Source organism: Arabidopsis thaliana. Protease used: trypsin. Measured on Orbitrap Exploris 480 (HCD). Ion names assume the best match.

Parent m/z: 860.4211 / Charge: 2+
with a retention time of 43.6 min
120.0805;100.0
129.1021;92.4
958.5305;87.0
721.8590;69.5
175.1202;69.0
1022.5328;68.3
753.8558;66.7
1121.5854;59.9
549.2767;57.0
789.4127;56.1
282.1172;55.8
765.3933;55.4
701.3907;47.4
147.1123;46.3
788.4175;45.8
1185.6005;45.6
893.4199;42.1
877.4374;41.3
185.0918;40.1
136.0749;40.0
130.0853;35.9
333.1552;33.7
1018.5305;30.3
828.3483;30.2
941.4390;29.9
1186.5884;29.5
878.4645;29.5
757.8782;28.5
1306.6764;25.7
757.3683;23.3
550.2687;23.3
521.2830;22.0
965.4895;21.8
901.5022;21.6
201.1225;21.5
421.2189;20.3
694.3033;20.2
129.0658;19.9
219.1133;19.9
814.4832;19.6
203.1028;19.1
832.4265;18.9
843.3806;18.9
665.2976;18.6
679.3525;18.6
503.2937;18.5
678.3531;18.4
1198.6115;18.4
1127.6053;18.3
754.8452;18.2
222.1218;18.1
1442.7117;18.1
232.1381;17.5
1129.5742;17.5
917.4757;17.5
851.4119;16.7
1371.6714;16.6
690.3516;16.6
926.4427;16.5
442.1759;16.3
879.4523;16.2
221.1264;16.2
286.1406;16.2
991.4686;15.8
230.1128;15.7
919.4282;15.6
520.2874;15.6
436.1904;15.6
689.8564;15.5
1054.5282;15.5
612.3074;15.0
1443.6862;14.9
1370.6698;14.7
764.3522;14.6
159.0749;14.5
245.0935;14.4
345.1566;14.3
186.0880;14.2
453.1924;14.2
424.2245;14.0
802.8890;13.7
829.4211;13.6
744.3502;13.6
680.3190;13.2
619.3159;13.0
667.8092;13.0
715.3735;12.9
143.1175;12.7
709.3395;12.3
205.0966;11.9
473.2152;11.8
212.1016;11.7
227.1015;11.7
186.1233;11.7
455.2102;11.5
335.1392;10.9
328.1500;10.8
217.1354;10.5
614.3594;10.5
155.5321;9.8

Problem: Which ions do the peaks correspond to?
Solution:
120.0805 Imm-F
136.0749 Imm-Y
175.1202 y(1)
185.0918 b(2)-H2O
203.1028 b(2)
333.1552 int(FGQ)
421.2189 y(3)
520.2874 y(4)
614.3594 y(6)-CH4SO
678.3531 y(6)
701.3907 y(7)-CH4SO
765.3933 y(7)
851.4119 precursor-H2O^2
878.4645 y(8)
901.5022 y(9)-CH4SO
958.5305 y(10)-CH4SO
965.4895 y(9)
1022.5328 y(10)
1121.5854 y(11)-CH4SO
1185.6005 y(11)
1306.6764 y(13)-CH4SO
1370.6698 y(13)
1371.6714 y(13) 13C

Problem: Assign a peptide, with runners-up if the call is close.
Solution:
  TTFGQYGSISSAVVM(ox)R (0.99)

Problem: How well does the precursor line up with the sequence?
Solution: Computed m/z 860.4222, giving -1.2 ppm error.

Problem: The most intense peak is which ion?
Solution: At m/z 120.0805 the ion is Imm-F, which denotes the immonium ion of phenylalanine.